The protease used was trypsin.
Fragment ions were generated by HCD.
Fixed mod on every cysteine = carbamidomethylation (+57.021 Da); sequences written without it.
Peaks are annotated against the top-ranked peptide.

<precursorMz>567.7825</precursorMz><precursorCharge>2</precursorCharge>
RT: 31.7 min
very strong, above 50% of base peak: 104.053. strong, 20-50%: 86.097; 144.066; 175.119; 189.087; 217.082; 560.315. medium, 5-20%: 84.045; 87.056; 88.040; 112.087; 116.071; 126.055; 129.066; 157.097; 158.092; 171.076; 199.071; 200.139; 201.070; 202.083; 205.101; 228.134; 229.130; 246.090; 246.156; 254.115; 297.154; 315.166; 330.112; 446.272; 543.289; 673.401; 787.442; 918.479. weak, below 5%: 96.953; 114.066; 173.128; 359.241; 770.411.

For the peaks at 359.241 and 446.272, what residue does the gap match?
The difference is 87.031, which corresponds to serine (S), residue mass 87.032.

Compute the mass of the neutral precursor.
Taking the proton mass 1.00728 off the m/z and then multiplying by 2 gives 1133.550 Da.

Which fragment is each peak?
175.119: y1, 246.156: y2, 359.241: y3, 446.272: y4, 560.315: y5, 673.401: y6, 787.442: y7, 918.479: y8, 217.082: b2, 158.092: y1-NH3, 229.130: y2-NH3, 543.289: y5-NH3, 770.411: y7-NH3, 199.071: b2-H2O, 330.112: b3-H2O, 88.040: a1, 189.087: a2, 200.139: internal-NI-CO, 202.083: internal-NS, 228.134: internal-NI, 246.090: internal-MN, 297.154: internal-INS-H2O, 315.166: internal-INS, 86.097: L/I immonium, 87.056: N immonium, 104.053: M immonium, 112.087: R-NH3 immonium

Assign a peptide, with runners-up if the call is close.
DTMNINSLAR
Match probability: 0.99

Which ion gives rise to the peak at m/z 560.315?
m/z: 560.315 | Ion: y5 | Description: the last 5 residues (NSLAR), charge 1+

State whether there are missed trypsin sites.
Count: 0.

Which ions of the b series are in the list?
b2.